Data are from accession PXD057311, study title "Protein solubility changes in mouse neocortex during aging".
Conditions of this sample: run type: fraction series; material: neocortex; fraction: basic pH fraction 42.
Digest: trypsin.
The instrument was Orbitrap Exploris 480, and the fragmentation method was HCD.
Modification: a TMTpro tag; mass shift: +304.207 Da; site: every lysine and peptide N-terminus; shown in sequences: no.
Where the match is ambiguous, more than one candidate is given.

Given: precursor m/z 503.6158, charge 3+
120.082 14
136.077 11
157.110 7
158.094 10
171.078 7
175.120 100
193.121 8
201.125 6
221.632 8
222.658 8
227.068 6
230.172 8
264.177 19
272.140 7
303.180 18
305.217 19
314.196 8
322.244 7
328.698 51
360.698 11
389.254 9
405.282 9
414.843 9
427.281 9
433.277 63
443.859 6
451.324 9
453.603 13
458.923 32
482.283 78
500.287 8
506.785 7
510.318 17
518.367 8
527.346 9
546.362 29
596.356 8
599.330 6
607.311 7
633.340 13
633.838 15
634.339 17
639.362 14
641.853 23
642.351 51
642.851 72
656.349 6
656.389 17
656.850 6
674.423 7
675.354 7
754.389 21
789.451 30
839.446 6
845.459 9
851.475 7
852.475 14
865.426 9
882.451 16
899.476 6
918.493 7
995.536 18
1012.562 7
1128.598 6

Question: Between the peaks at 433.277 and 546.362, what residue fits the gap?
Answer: That is a gap of 113.085, so it matches leucine or isoleucine (L/I) (residue mass 113.084).

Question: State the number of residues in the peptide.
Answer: Length: 9 residues.

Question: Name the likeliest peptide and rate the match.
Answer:
* QLQDEM[+15.9949]LRR: 99%

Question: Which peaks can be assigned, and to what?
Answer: y1 at 175.120; y3++ at 222.658; y5++ at 360.698; b1 at 433.277; b2 at 546.362; b3 at 674.423; b4 at 789.451; b5 at 918.493; y1-H2O at 157.110; y1-NH3 at 158.094; y2-NH3 at 314.196; y3-NH3 at 427.281; y4-CH4SO at 527.346; y5-CH4SO at 656.389; y5-CH4SO++ at 328.698; y7-CH4SO at 899.476; y8-CH4SO at 1012.562; a1 at 405.282; a2 at 518.367; prec-CH4SO+++ at 482.283; cleaved tag at 305.217

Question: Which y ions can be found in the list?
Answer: y1, y3 and y5.

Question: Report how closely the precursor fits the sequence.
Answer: Taking 503.6107 as the calculated m/z, the error equals +10.2 ppm.